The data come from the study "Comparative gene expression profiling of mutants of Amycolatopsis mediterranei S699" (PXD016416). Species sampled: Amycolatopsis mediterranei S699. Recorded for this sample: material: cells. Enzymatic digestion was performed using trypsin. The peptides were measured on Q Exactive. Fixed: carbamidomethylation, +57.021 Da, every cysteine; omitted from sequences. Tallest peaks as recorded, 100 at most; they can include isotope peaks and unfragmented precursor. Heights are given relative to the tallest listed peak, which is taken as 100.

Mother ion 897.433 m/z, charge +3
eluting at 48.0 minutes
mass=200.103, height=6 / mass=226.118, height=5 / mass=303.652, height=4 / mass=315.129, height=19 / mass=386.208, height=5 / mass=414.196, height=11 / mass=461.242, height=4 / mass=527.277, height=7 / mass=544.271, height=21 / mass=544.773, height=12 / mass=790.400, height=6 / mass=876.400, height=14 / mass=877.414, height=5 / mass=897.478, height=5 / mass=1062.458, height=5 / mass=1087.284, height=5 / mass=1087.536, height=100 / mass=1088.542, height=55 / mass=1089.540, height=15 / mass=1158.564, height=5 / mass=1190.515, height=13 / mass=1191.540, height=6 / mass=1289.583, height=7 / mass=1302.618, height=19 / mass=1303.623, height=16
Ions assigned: 1087.536 is y(10); 1088.542 is y(10) iso1; 544.271 is y(10)++; 315.129 is b(3); 1302.618 is y(13); 1303.623 is y(13) iso1; 1089.540 is y(10) iso2; 1190.515 is b(11); 544.773 is y(10)++ iso1; 414.196 is b(4); 1289.583 is b(12); 527.277 is b(5); 790.400 is y(7); 200.103 is b(2); 1062.458 is b(10); 1158.564 is y(11); 461.242 is y(4)
Proposed peptides:
1. AQDVLGDEAYQVVGSAPAEDTLQSAR (confidence 90%)
Mods: none | Formula: C113H180N32O44 | Monoisotopic mass: 2689.2831 Da | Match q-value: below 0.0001 | From protein: Universal stress protein (RAM_07985, A0A9R0NT19) | Stretches of unproven order: A1-Q2, G6-Y10, G14-S15, P17-E19, D20-L22, Q23-R26